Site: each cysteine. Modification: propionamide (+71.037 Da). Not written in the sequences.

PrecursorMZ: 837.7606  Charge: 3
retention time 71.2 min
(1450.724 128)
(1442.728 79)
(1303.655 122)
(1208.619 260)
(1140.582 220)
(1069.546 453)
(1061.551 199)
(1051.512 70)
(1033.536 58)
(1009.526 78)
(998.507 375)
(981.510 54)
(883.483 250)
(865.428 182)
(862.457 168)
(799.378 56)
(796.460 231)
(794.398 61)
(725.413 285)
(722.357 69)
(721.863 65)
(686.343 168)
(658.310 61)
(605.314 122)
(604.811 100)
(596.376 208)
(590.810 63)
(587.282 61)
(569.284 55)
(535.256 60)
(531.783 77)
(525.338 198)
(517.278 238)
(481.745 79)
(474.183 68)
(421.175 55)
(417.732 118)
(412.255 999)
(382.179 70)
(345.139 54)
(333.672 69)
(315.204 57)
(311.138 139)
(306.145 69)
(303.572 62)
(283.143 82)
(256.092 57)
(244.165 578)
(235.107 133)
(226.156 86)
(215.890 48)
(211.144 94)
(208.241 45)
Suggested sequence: AGAPLGFHNPVFYAADSAEALPAPK - 99%
Chemical formula: C117H171N29O33; Calculated mass: 2510.2594 Da; Matched intensity: 78%; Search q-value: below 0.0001; Protein match: Protein amnionless (AMN, F1MQD9); Protein positions: 415-439; Species: Bos taurus; Neutral mass: 2510.260 Da; Order not shown by the fragments: A1-L5, G6-N9, P24-K25
Interpreted peaks:
y2	244.17
y3	315.20
y4	412.26
y5	525.34
y6	596.38
y7	725.41
y8	796.46
y9	883.48
y10	998.51
y11	1069.55
y12	1140.58
y13	1303.66
y14	1450.72
y20^2	1051.51
b9	865.43
b10^2	481.75
b11	1061.55
b12	1208.62
b12^2	604.81
b13^2	686.34
b14	1442.73
b14^2	721.86
y2-H2O	226.16
int PL	211.14
int YA	235.11
int FY-CO	283.14
int YAA	306.15
int FY	311.14
int AADS	345.14
b12^2+i	605.31

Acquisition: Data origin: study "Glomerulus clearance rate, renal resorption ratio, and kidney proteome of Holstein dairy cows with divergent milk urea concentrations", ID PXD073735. Species sampled: Bos taurus. Recorded for this sample: strain: German Holstein; material: kidney cortex and medulla; medium: total mixed ration, 15% crude protein. The protein sample was treated with trypsin for digestion. MS used: Q Exactive HF.